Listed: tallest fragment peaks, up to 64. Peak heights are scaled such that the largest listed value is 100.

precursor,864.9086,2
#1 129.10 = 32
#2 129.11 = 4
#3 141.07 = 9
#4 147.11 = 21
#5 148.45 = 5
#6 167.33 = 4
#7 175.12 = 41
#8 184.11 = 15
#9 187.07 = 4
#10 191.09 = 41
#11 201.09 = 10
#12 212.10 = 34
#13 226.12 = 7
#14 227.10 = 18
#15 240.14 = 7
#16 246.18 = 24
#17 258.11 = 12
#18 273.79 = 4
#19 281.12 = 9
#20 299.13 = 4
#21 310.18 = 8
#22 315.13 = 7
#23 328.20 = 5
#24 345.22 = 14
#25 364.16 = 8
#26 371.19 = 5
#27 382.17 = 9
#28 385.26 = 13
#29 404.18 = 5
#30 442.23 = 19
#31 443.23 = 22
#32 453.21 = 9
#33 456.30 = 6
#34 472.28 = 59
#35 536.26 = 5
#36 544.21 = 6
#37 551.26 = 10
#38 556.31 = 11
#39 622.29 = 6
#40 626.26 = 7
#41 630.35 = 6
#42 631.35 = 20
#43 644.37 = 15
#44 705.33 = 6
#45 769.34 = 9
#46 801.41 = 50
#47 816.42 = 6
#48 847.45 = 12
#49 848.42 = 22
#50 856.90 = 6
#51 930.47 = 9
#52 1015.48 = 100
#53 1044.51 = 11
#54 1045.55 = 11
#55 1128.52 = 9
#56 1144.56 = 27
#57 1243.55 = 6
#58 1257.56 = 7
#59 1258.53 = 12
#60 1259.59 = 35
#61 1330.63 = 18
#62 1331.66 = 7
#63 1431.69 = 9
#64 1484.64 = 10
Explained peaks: 147.11 -> y1 +K | 246.18 -> y2 +V | 472.28 -> y4 +PE | 1015.48 -> y9 | 201.09 -> b2 +AE | 258.11 -> b3 +G | 1257.56 -> b12 | 129.10 -> y1-H2O | 315.13 -> int GEQ | 328.20 -> int QAK
Best candidate: AEGEQAKPEEGMPEVK
Assignment confidence: 90%
Formula: C72H117N19O28S; Monoisotopic mass: 1727.8036 Da; Matched intensity: 29%; Cleavages seen: 6 of 15; Protein: peptidylprolyl isomerase (fkbP1, A0ABY3Z9R2); Measured neutral mass: 1727.803 Da; Order taken from the database: A1-E2, E4-K7, P8-M12, P13-E14

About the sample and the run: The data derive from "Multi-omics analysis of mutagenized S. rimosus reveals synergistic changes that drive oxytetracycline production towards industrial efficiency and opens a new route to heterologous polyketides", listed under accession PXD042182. The biological source of the sample is Streptomyces rimosus subsp. rimosus. The sample: material: cells. Digested with trypsin. Which instrument? Q Exactive HF. Fragments with a clear isotope pattern were recalculated as singly charged ions.